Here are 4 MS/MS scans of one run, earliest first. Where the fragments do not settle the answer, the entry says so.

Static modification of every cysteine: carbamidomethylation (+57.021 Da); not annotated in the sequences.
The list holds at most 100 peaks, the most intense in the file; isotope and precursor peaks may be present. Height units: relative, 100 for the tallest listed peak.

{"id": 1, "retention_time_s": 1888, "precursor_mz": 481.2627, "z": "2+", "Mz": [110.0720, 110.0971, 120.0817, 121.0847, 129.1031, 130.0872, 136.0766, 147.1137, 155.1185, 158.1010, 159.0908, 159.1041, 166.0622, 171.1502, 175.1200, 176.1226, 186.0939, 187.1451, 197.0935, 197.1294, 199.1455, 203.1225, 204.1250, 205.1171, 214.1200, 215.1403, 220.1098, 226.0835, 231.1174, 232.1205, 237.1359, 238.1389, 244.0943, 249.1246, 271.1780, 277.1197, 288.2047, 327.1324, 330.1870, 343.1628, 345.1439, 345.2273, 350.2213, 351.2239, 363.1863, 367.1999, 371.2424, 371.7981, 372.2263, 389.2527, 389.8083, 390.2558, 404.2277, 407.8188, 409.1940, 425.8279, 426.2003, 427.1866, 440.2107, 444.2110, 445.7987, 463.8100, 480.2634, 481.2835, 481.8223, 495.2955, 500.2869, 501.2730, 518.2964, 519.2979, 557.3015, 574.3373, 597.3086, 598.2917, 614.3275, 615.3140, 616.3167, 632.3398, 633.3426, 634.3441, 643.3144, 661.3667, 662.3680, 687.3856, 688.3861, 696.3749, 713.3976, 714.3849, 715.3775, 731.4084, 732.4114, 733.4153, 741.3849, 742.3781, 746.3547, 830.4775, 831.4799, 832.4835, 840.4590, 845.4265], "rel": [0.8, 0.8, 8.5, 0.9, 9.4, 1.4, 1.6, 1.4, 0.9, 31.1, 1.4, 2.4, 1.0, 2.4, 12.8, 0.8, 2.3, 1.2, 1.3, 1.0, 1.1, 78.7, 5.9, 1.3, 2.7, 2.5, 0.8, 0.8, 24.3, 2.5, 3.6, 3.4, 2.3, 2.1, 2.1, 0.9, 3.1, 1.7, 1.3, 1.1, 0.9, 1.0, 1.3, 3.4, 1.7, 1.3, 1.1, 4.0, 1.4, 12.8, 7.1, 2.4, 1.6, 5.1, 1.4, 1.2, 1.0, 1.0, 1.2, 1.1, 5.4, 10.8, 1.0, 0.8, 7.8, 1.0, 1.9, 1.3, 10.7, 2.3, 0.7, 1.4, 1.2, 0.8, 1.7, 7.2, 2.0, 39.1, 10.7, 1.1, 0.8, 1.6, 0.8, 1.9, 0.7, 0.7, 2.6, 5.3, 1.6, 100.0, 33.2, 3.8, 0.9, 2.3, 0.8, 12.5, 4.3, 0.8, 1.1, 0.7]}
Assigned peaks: 731.4084 is y6, 203.1225 is a2, 632.3398 is y5, 732.4114 is y6 isotope, 231.1174 is b2, 175.1200 is y1, 389.2527 is y3, 830.4775 is y7, 518.2964 is y4, 633.3426 is y5 isotope, 615.3140 is y5-NH3, 204.1250 is a2 isotope, 714.3849 is y6-NH3, 831.4799 is y7 isotope, 733.4153 is y6 2nd isotope, 288.2047 is y2, 214.1200 is int. VN, 713.3976 is y6-H2O, 232.1205 is b2 isotope, 215.1403 is int. TL, 171.1502 is int. VV-CO, 390.2558 is y3 isotope, 244.0943 is int. NE, 519.2979 is y4 isotope, 271.1780 is y2-NH3, 616.3167 is y5-NH3 isotope, 500.2869 is y4-H2O, 614.3275 is y5-H2O, 327.1324 is int. NET-H2O, 372.2263 is y3-NH3, 501.2730 is y4-NH3, 330.1870 is b3, 187.1451 is int. TL-CO, 343.1628 is int. VNE, 371.2424 is y3-H2O, 634.3441 is y5 2nd isotope, 199.1455 is int. VV, 444.2110 is int. VNET, 197.1294 is int. TL-H2O, 345.1439 is int. NET, 832.4835 is y7 2nd isotope, 226.0835 is int. NE-H2O, 176.1226 is y1 isotope
Sequence: MVVNETLR
Certainty: firm
Monoisotopic mass: 960.5063 Da | Explained intensity: 73% | Measured neutral mass: 960.511 Da

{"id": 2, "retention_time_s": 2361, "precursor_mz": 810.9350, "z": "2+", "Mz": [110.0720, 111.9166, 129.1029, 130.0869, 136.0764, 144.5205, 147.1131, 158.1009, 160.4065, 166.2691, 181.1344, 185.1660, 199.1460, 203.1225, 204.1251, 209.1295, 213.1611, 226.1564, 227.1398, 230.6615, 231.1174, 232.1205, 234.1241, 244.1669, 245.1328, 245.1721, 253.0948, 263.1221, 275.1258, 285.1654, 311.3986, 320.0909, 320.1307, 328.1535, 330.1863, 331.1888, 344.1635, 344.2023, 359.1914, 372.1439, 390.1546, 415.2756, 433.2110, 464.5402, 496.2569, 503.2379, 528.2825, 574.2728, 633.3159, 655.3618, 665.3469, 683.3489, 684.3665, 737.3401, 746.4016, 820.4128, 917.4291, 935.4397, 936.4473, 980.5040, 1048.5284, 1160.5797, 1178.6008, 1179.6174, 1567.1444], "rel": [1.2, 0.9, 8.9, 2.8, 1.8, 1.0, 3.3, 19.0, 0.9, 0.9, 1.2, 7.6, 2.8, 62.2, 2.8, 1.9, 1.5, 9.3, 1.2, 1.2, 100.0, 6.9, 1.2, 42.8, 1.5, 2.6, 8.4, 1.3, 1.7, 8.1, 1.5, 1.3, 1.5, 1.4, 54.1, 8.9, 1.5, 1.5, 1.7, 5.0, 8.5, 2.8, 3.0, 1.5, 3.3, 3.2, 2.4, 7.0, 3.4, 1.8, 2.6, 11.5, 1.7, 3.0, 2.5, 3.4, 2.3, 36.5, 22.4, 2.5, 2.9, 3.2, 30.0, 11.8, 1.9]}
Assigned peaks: 231.1174 is b2, 203.1225 is a2, 330.1863 is b3, 244.1669 is y2, 1178.6008 is y10, 226.1564 is y2-H2O, 331.1888 is b3 isotope, 129.1029 is y1-H2O, 390.1546 is int. HHD, 253.0948 is int. HD, 185.1660 is int. VI-CO, 232.1205 is b2 isotope, 633.3159 is y5, 496.2569 is y4, 147.1131 is y1, 1160.5797 is y10-H2O, 503.2379 is int. LHHD, 433.2110 is int. PTYA, 204.1251 is a2 isotope, 199.1460 is int. VV, 130.0869 is y1-NH3, 245.1721 is y2 isotope, 980.5040 is y8, 746.4016 is y6, 136.0764 is imm. Y, 275.1258 is int. HH, 359.1914 is y3, 213.1611 is int. VI, 110.0720 is imm. H, 227.1398 is y2-NH3
Sequence: MVVIPTYALHHDPK
Certainty: firm
Monoisotopic mass: 1619.8494 Da | Explained intensity: 70% | Organism: Homo sapiens | Measured neutral mass: 1619.855 Da

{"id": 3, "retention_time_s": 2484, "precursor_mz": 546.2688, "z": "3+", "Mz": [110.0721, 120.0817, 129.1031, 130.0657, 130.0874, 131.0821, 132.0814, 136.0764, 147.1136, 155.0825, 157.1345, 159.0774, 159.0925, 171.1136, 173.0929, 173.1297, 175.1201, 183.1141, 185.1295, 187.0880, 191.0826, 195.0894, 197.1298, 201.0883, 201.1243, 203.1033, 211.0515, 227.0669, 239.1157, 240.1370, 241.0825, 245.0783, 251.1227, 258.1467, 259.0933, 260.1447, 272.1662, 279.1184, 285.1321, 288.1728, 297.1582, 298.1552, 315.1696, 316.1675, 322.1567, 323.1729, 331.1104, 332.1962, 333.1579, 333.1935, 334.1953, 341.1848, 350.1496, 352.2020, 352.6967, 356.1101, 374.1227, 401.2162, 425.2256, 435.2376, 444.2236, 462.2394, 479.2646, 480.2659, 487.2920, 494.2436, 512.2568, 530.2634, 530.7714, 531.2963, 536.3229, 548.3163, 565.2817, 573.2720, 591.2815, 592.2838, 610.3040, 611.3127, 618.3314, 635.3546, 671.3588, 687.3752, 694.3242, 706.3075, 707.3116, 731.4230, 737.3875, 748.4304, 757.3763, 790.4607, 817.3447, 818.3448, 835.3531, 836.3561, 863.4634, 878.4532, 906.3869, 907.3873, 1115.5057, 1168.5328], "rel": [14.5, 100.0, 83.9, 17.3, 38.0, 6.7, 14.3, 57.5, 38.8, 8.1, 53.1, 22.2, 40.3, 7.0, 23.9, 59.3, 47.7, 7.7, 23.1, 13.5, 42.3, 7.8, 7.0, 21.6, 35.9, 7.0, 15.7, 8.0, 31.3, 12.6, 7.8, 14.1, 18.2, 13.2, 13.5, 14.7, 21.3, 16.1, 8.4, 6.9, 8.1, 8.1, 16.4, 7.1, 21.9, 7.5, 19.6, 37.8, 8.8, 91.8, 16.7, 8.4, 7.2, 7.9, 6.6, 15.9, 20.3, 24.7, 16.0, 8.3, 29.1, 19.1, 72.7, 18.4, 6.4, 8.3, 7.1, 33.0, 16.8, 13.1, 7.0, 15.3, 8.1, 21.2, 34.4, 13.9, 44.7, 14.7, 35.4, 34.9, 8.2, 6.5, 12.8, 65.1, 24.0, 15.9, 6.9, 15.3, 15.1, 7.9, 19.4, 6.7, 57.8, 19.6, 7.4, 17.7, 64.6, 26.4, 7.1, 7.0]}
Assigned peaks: 333.1935 is y2, 129.1031 is y1-H2O, 706.3075 is y5, 906.3869 is y7, 835.3531 is y6, 610.3040 is y10^2, 159.0925 is imm. W, 147.1136 is y1, 130.0874 is y1-NH3, 618.3314 is b6, 591.2815 is y4, 444.2236 is y3-H2O, 907.3873 is y7 isotope, 707.3116 is y5 isotope, 573.2720 is y4-H2O, 374.1227 is int. EDE, 836.3561 is y6 isotope, 817.3447 is y6-H2O, 462.2394 is y3, 334.1953 is y2 isotope, 356.1101 is int. EDE-H2O, 731.4230 is b7, 260.1447 is b2, 592.2838 is y4 isotope, 531.2963 is b5, 316.1675 is y2-NH3, 818.3448 is y6-H2O isotope
Sequence: MKSAISLAEDEEWK
Certainty: tentative
Also possible: MKSAISIAEDEEWK, tentative
Measured neutral mass: 1635.785 Da

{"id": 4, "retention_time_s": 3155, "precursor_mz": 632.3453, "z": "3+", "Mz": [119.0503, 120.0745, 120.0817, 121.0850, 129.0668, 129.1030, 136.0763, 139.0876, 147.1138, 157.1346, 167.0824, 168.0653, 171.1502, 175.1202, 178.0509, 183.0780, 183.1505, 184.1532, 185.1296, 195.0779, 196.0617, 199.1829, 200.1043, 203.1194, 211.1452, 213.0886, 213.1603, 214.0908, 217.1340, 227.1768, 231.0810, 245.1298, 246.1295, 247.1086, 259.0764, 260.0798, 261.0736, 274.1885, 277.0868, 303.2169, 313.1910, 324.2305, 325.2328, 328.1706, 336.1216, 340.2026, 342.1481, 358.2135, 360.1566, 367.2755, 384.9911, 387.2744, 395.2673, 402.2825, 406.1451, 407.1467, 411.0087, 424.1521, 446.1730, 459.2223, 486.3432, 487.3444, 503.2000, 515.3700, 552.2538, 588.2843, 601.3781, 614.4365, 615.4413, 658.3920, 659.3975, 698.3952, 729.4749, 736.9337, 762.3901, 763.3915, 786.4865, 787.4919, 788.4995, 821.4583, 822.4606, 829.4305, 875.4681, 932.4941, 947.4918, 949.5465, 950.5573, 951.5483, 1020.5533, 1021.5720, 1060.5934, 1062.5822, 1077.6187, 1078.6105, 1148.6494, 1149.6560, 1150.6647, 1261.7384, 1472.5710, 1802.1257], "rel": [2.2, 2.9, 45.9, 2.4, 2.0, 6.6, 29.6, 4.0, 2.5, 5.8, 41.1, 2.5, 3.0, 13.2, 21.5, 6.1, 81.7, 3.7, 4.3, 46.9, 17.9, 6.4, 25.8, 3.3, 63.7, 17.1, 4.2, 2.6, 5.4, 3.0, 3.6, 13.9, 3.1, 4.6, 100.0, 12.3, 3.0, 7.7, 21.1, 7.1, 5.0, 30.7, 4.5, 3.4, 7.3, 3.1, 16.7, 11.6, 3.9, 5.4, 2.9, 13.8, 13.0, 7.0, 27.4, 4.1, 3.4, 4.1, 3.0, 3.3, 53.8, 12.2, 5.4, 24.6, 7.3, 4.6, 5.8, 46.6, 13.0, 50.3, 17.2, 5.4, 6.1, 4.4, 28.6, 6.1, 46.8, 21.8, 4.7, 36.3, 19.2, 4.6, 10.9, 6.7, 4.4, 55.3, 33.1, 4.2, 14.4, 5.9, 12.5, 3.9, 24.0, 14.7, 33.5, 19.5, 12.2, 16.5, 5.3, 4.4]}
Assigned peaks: 486.3432 is y4, 658.3920 is y6, 120.0817 is imm. F, 821.4583 is y7, 324.2305 is int. PII, 136.0763 is imm. Y, 762.3901 is b6, 822.4606 is y7 isotope, 659.3975 is y6 isotope, 1020.5533 is y9, 387.2744 is y3, 175.1202 is y1, 395.2673 is int. PIIA, 487.3444 is y4 isotope, 358.2135 is int. FPI, 875.4681 is b7, 274.1885 is y2, 552.2538 is b4, 336.1216 is int. YGD, 932.4941 is y8-NH3, 763.3915 is b6 isotope, 698.3952 is b6-CH4SO, 313.1910 is int. IAQ, 325.2328 is int. PII isotope, 121.0850 is imm. F isotope
Sequence: KEM[+15.9949]FPIIAQYGDVLVR
Certainty: firm
Monoisotopic mass: 1894.0023 Da | Explained intensity: 30% | Organism: Homo sapiens | Measured neutral mass: 1894.014 Da

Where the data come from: Origin (species): Homo sapiens. Precursor fragmentation: HCD.